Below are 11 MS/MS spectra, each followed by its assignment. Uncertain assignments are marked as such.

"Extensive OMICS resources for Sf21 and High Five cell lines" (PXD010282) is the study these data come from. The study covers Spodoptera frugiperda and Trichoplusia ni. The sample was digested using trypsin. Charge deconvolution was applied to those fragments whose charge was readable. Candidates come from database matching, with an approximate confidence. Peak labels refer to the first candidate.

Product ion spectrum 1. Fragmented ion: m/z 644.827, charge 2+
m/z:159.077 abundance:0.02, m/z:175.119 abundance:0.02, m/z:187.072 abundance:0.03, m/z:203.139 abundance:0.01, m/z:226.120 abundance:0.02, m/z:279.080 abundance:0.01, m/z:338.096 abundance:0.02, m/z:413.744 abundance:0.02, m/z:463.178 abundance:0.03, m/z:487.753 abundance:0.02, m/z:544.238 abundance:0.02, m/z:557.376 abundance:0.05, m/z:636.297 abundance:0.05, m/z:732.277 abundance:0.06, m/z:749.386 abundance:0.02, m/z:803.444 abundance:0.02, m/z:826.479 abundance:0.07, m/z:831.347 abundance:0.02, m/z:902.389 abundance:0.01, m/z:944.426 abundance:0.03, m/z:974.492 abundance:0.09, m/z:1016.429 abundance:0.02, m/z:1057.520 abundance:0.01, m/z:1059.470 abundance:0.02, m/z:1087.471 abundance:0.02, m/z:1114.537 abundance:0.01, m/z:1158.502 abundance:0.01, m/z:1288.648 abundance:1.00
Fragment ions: 175.12 (y1) | 279.08 (a2) | 413.74 (y8 2+) | 463.18 (b3) | 557.38 (y5) | 732.28 (b6) | 826.48 (y8) | 831.35 (b7) | 944.43 (b8) | 1057.52 (b9) | 1114.54 (b10) | 1288.65 (prec)
Proposed sequence: C(pyrocam)YRPGDVILGR (confidence 70%)

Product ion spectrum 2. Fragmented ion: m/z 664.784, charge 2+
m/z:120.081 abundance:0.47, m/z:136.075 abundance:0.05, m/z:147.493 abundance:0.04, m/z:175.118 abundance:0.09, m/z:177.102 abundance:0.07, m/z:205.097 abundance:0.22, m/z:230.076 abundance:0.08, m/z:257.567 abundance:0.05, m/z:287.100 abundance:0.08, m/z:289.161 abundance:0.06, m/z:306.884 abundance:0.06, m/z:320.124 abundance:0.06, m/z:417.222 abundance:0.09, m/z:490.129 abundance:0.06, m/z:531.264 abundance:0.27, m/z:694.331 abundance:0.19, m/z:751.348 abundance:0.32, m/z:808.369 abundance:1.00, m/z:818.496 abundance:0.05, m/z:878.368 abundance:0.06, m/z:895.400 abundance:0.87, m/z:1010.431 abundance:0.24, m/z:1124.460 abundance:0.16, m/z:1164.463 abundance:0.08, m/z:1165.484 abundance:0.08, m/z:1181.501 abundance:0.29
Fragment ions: 120.08 (imm(F)) | 136.08 (imm(Y)) | 175.12 (y1) | 177.10 (a2) | 205.10 (b2) | 230.08 (int. NN(deam)) | 287.10 (int. GNN(deam)) | 289.16 (y2) | 417.22 (y3) | 531.26 (y4) | 694.33 (y5) | 751.35 (y6) | 808.37 (y7) | 878.37 (y8-NH3) | 895.40 (y8) | 1010.43 (y9) | 1124.46 (y10) | 1164.46 (y11-NH3) | 1181.50 (y11)
Proposed sequence: FGNN(deam)SGGYNQNR (confidence 80%) or FGN(deam)NSGGYNQNR (confidence 20%)

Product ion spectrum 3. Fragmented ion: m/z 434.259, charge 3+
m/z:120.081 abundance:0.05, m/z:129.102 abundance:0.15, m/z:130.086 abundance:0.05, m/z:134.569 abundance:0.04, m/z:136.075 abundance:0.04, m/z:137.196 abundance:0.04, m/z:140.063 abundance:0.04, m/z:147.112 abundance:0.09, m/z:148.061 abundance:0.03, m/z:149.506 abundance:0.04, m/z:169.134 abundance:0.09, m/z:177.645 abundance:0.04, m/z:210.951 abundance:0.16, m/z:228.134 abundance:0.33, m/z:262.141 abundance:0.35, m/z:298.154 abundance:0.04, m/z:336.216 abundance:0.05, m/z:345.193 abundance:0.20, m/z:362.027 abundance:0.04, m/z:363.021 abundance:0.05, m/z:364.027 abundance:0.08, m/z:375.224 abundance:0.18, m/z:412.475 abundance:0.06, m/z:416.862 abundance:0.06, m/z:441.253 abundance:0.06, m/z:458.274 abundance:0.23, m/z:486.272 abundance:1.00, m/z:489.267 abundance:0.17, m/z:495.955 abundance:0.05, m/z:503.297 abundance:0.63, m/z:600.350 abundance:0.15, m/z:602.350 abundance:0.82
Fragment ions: 120.08 (imm(F)) | 129.10 (y1-H2O) | 130.09 (y1-NH3) | 147.11 (y1) | 228.13 (int. LN) | 262.14 (y2) | 375.22 (y3) | 486.27 (b4-NH3) | 489.27 (y4) | 503.30 (b4) | 600.35 (b5) | 602.35 (y5)
Proposed sequence: KLFNPVLNLDK (confidence 99%)

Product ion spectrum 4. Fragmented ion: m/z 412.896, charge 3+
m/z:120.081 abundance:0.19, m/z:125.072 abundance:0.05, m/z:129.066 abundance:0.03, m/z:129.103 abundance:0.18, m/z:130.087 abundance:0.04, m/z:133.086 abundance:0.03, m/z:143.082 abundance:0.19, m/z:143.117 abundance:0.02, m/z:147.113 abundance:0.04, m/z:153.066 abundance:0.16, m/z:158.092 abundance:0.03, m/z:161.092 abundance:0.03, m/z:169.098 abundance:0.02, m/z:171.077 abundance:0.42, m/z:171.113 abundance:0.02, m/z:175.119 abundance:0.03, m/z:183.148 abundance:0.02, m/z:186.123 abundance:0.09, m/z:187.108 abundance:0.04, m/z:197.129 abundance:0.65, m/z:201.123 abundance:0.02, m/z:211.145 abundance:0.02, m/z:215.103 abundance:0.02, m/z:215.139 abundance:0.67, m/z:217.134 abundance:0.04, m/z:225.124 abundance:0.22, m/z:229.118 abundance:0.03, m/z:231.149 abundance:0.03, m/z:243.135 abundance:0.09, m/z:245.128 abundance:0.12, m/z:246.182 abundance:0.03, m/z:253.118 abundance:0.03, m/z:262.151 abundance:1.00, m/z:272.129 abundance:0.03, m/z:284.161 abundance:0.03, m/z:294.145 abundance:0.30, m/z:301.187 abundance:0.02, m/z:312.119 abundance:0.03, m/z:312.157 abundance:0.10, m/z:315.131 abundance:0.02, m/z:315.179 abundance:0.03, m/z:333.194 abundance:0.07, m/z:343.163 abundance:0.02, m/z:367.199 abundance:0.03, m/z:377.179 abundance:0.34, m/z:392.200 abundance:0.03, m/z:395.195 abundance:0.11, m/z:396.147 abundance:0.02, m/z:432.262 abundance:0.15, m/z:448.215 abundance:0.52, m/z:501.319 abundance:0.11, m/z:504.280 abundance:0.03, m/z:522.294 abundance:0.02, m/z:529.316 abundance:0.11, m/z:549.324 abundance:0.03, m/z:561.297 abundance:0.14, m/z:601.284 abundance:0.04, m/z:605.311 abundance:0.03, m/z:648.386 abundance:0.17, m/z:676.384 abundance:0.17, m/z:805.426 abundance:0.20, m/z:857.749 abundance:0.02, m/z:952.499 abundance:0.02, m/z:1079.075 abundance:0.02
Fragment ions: 120.08 (imm(F)) | 129.10 (a2) | 158.09 (y1-NH3) | 175.12 (y1) | 186.12 (int. GK) | 245.13 (y2-NH3) | 262.15 (y2) | 333.19 (int. GKF) | 377.18 (y3) | 392.20 (int. FPF) | 432.26 (b4) | 448.22 (y4) | 501.32 (a5) | 529.32 (b5) | 561.30 (y5) | 648.39 (a6) | 676.38 (b6) | 805.43 (y7) | 952.50 (y8)
Proposed sequence: VGKFPFLAN(deam)SR (confidence 99%)

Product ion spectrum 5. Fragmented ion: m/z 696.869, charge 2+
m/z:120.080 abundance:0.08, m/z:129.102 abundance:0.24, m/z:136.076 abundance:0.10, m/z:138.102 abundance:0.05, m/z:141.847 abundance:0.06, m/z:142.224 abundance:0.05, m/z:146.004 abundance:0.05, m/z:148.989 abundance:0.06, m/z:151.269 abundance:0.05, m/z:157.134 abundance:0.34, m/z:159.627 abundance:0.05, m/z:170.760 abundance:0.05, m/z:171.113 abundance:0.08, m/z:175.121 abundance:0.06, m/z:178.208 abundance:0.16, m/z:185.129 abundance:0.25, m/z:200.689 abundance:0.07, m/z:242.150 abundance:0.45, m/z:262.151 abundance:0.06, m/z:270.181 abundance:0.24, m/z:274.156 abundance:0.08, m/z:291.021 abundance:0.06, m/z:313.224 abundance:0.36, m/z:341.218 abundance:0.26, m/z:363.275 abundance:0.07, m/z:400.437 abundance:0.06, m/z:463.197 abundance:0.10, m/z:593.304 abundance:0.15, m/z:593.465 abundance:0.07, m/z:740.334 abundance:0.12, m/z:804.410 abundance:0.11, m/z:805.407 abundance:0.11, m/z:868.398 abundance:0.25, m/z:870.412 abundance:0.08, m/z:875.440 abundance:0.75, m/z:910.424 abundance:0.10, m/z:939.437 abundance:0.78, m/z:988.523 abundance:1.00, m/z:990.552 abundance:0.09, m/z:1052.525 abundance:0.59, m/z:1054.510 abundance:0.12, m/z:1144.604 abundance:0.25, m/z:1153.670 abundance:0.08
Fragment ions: 157.13 (a2) | 171.11 (int. LG) | 175.12 (y1) | 185.13 (b2) | 242.15 (b3) | 262.15 (y2) | 270.18 (int. LGV) | 313.22 (a4) | 341.22 (b4) | 463.20 (y3-NH3) | 593.30 (y4) | 740.33 (y5) | 868.40 (y6) | 875.44 (y7-CH4SO) | 939.44 (y7) | 988.52 (y8-CH4SO) | 1052.53 (y8) | 1144.60 (y10-CH4SO)
Proposed sequence: ALGVLAQM(ox)IW(diox)SR (confidence 90%)

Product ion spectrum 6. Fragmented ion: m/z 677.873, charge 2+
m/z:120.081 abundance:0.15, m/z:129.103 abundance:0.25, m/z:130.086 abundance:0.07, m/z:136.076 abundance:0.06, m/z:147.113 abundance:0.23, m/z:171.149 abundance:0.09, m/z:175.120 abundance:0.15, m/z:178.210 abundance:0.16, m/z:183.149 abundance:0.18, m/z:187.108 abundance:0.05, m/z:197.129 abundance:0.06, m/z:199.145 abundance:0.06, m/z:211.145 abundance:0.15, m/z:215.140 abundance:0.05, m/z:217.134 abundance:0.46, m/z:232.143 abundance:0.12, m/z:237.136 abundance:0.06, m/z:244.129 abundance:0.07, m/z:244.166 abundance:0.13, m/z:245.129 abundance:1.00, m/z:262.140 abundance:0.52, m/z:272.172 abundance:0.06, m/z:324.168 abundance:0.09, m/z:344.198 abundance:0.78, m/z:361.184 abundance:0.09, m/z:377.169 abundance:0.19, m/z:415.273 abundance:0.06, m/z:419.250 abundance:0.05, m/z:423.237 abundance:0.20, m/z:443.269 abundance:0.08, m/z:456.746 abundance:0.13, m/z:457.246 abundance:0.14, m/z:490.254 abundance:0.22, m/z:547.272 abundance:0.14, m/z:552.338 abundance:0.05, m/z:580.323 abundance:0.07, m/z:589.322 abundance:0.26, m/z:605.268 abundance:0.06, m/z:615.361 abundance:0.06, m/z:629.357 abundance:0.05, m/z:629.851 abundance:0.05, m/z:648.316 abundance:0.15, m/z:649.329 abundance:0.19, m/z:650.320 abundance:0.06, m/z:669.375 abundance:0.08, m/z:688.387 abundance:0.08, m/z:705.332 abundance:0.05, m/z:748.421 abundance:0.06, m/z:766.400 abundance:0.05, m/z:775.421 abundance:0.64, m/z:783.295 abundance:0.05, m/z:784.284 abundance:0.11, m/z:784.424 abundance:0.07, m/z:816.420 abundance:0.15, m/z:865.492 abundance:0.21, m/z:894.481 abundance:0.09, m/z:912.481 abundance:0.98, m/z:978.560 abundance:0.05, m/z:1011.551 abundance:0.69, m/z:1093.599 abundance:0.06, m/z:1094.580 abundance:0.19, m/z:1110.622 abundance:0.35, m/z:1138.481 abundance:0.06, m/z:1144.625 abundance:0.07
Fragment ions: 120.08 (imm(F)) | 129.10 (y1-H2O) | 130.09 (y1-NH3) | 147.11 (y1) | 171.15 (int. VV-CO) | 187.11 (int. SV) | 199.15 (int. VV) | 217.13 (a2) | 237.14 (int. VH) | 244.13 (y2-H2O) | 245.13 (b2) | 262.14 (y2) | 324.17 (int. VHS) | 344.20 (b3) | 377.17 (y3) | 415.27 (a4) | 423.24 (int. VVHS) | 443.27 (b4) | 456.75 (y8 2+) | 457.25 (y8 2+ isotope) | 490.25 (y4) | 580.32 (b5) | 589.32 (y5) | 629.36 (y11 2+) | 688.39 (y6) | 748.42 (b7-H2O) | 775.42 (y7) | 865.49 (b8) | 894.48 (y8-H2O) | 912.48 (y8) | 978.56 (b9) | 1011.55 (y9) | 1093.60 (b10) | 1110.62 (y10)
Proposed sequence: PFVVHSVVLDDK (confidence 99%)

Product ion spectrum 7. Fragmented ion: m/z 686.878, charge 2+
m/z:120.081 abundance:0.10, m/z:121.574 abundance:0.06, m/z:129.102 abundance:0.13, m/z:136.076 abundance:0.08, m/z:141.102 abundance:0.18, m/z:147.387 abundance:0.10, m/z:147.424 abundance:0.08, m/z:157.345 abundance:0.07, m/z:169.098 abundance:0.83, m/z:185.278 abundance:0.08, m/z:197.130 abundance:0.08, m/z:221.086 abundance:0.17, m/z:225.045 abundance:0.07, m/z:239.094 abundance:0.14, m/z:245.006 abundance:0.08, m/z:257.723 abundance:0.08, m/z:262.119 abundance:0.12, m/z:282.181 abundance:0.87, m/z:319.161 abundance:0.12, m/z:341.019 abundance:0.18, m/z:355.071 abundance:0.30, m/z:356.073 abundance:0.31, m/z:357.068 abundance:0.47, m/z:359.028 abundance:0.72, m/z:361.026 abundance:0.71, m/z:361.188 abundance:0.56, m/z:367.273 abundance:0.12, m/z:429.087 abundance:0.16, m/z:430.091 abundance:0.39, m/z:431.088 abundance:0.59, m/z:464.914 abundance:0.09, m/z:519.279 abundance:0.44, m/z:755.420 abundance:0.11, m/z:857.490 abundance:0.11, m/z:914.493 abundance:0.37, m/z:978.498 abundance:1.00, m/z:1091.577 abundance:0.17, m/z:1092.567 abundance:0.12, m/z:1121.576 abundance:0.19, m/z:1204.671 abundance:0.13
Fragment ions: 129.10 (y1-H2O) | 141.10 (a2) | 169.10 (b2) | 282.18 (b3) | 319.16 (y3) | 519.28 (y5) | 755.42 (b8) | 914.49 (y10-CH4SO) | 978.50 (y10) | 1091.58 (y11) | 1204.67 (y12)
Proposed sequence: PALIGGM(ox)VVSIGDK (confidence 90%)

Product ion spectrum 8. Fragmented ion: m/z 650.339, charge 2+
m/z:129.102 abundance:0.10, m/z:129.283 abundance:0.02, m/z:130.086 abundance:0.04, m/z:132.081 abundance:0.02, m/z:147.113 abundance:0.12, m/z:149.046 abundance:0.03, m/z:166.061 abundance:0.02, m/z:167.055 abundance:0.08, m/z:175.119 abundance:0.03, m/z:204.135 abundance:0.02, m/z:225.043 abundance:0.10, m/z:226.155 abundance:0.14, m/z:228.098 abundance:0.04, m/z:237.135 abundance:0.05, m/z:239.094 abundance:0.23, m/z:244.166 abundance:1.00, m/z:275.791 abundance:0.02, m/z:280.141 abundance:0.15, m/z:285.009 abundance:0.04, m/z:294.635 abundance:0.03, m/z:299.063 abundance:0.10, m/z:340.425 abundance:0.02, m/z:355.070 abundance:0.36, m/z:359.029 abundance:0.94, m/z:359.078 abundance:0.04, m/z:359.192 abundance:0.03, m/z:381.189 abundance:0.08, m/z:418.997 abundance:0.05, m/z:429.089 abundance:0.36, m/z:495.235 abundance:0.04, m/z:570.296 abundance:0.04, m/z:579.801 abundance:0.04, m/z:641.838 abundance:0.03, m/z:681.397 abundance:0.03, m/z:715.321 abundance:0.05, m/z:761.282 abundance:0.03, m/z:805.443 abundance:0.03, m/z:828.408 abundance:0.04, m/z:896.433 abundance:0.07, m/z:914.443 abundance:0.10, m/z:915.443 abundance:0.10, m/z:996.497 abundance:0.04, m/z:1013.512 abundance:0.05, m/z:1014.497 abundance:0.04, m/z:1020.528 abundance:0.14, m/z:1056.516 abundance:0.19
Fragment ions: 129.10 (y1-H2O) | 130.09 (y1-NH3) | 147.11 (y1) | 226.16 (y2-H2O) | 244.17 (y2) | 280.14 (b2) | 359.19 (y3) | 381.19 (b3) | 495.24 (b4) | 570.30 (y10-H2O 2+) | 641.84 (prec-NH3 2+) | 715.32 (b6) | 805.44 (y7) | 828.41 (b7) | 1020.53 (y9) | 1056.52 (b9)
Proposed sequence: (carb)-VHTNYGIIDPK (confidence 90%)

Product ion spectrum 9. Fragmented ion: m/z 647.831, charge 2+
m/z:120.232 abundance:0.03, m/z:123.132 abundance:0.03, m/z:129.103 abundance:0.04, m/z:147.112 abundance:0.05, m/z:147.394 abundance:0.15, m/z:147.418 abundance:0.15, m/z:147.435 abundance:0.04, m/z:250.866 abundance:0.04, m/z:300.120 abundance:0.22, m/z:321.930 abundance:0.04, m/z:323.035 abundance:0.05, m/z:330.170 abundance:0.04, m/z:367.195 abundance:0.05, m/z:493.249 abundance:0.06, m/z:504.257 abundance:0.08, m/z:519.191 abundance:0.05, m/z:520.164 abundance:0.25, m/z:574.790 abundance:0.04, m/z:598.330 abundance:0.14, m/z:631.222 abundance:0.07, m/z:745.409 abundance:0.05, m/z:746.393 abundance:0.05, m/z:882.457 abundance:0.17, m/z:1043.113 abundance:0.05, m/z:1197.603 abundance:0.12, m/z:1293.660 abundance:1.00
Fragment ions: 129.10 (y1-H2O) | 147.11 (y1) | 300.12 (b3) | 367.20 (y3) | 493.25 (b9 2+) | 504.26 (y4) | 745.41 (y6) | 882.46 (y7) | 1197.60 (y10)
Proposed sequence: PSDLHLQHGYK (confidence 99%)

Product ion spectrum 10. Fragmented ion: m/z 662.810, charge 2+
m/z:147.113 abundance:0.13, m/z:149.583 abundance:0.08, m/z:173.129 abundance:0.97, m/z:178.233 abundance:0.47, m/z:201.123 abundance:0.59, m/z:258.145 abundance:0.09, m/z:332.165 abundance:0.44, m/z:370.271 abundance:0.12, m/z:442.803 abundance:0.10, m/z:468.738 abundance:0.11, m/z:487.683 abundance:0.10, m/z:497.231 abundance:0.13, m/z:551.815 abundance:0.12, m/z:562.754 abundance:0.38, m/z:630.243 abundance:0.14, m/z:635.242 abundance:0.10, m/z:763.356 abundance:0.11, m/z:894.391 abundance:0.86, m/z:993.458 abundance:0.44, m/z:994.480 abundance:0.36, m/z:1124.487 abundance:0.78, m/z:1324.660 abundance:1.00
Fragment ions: 147.11 (y1) | 173.13 (a2) | 201.12 (b2) | 258.15 (y2-H2O) | 332.17 (b3) | 497.23 (y8 2+) | 562.75 (y9 2+) | 763.36 (y6) | 894.39 (y7) | 993.46 (y8) | 1124.49 (y9)
Proposed sequence: SIMVMKDDEEK (confidence 99%)

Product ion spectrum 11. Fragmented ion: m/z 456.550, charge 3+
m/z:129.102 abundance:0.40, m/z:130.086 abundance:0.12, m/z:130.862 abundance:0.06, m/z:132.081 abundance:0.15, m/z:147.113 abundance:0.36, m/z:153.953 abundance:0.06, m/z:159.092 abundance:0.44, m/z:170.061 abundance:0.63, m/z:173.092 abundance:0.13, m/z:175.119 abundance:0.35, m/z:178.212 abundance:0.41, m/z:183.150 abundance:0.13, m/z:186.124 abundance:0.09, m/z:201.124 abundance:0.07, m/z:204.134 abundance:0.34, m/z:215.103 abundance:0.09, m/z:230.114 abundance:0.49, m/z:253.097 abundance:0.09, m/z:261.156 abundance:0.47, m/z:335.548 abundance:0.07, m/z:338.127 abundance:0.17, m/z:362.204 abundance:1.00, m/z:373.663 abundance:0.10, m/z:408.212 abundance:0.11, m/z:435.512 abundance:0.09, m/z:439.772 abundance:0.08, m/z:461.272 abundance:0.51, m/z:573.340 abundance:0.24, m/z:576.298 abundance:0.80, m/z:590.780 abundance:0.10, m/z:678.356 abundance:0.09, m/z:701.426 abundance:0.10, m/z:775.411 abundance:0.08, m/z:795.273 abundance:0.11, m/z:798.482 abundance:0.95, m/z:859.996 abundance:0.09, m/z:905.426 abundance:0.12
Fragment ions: 129.10 (y1-H2O) | 130.09 (y1-NH3) | 147.11 (y1) | 159.09 (imm(W)) | 173.09 (y4-NH3 2+) | 186.12 (y2-H2O) | 201.12 (int. VT) | 204.13 (y2) | 215.10 (int. DV) | 261.16 (y3) | 338.13 (b5-NH3 2+) | 362.20 (y4) | 461.27 (y5) | 576.30 (y6) | 590.78 (y11 2+) | 905.43 (y9)
Proposed sequence: WM(ox)KDDVDVTGGK via the M+1 peak (confidence 95%) or W(ox)MKDDVDVTGGK via the M+1 peak (confidence 5%)